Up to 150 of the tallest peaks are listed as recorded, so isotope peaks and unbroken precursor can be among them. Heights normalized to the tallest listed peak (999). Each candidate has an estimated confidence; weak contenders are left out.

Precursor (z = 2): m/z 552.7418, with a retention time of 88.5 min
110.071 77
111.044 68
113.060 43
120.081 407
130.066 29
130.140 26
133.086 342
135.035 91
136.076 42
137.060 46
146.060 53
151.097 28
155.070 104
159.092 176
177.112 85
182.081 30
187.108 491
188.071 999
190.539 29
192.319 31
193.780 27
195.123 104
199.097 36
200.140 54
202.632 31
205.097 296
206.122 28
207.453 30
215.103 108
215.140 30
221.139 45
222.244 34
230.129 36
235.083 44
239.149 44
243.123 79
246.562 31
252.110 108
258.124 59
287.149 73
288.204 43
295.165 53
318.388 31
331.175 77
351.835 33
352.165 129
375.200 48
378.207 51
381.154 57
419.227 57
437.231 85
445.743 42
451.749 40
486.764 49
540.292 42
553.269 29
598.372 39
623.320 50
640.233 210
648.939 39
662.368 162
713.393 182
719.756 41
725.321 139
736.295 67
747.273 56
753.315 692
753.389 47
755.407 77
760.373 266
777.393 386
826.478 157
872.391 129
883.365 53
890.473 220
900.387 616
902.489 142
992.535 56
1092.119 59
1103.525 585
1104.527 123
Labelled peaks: 205.097 y1 +W | 352.165 y2 +F | 252.110 b2 +NH | 381.154 b3 +E | 640.233 b6 +GSD | 753.315 b7 +L | 900.387 b8 +F | 235.083 b2-NH3 | 736.295 b7-NH3 | 883.365 b8-NH3 | 725.321 a7 | 872.391 a8 | 110.071 imm. H | 120.081 imm. F | 159.092 imm. W
Potential peptides: {"NHEGSDLFW": "99%"}
Modified residues: none
Elemental formula: C50H65N13O16
Theoretical neutral mass: 1103.4672 Da
Backbone bonds with an ion: 5 of 8
Protein: BBSome complex member BBS2 (BBS2, Q9BXC9)
Neutral mass: 1103.469 Da
Order not shown by the fragments: N1-H2, G4-D6

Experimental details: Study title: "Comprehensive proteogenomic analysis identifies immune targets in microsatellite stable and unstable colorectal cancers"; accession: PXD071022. The biological source of the sample is Homo sapiens. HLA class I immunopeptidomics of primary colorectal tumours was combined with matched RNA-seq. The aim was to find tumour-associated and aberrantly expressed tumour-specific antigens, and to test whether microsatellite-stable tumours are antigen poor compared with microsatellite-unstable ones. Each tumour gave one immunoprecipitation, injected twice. The sample: material: primary tumor tissue (colon); clinical group: colorectal adenocarcinoma; extract: HLA class I peptides (W6/32 immunoprecipitation). No digest: the peptides were measured without adding a protease. The experiment used Orbitrap Ascend as its mass spectrometer.